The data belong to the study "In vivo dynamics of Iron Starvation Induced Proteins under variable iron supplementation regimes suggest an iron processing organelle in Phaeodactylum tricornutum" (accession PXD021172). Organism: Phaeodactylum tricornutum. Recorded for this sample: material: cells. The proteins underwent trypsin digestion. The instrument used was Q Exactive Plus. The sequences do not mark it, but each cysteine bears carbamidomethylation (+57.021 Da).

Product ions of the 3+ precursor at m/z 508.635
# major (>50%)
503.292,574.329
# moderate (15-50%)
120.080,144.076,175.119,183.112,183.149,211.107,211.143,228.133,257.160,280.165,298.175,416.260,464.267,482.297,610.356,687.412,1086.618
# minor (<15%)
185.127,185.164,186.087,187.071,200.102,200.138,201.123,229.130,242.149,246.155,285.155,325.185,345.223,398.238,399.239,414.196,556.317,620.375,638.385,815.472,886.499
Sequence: LNPLSLAQIASAVAR
Chance of being right: 0.99
Runners-up: none
Share of listed intensity explained: 81%
Backbone bonds with an ion: 12 of 14
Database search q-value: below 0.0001
Protein's organism: Phaeodactylum tricornutum
Measured neutral mass: 1522.883 Da
Stretches of unproven order: L1-N2, S5-L6
Peak identities: 175.119 y1, 246.155 y2, 345.223 y3, 416.260 y4, 503.292 y5, 574.329 y6, 687.412 y7, 815.472 y8, 886.499 y9, 1086.618 y11, 228.133 b2, 325.185 b3, 638.385 b6, 229.130 y2-NH3, 556.317 y6-H2O, 211.107 b2-NH3, 620.375 b6-H2O, 200.138 a2, 183.112 int(LS-H2O), 183.149 int(PL-CO), 185.127 int(LA), 200.102 int(AQ), 201.123 int(LS), 211.143 int(PL), 242.149 int(QI), 280.165 int(PLS-H2O), 298.175 int(PLS), 482.297 int(PLSLA), 610.356 int(PLSLAQ)